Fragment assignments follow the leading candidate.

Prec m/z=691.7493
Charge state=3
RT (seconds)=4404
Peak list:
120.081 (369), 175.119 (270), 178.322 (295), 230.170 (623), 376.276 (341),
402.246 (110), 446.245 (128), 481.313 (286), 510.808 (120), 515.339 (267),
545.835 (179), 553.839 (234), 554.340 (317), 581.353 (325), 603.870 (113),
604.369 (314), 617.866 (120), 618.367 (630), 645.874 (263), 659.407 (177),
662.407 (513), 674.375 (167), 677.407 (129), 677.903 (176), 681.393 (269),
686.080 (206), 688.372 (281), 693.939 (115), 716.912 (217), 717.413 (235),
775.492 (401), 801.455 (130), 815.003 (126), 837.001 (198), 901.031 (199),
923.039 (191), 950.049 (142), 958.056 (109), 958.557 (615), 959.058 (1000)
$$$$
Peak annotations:
175.119,y1 +R
402.246,y3 +QV
446.245,b2 +[TMT6plex]-SE
688.372,b4 +LE
801.455,b5 +L
686.080,precursor-NH3 3+
230.170,whole tag
Sequences that fit: {"[TMT6plex]-SELELTLGK[TMT6plex]LEQVR": "fairly confident"}
Modified residues: a TMT 6/10/11-plex tag on the N-terminus and a TMT 6/10/11-plex tag on K9
Formula: C86[13C]8H163N21[15N]2O28
Mass error: +0.7 ppm
Matched intensity: 16%
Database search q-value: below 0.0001
Protein: Plectin (Plec, Q9QXS1)
Residues: 1210-1223
Taxon: Mus musculus
Measured neutral mass: 2072.226 Da
Stretches of unproven order: S1-E2, L3-E4, T6-E11, Q12-V13

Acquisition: This one is from Mus musculus. The sample: strain: C57BL/6J; material: quadriceps muscle; extract: TiO2 phosphopeptide enrichment (acetyl-lysine flow-through); sex: male; mixed groups: young, aged, aged + Corylin, pooled reference. Digestion of the proteins employed trypsin. Recorded on Orbitrap Fusion Lumos.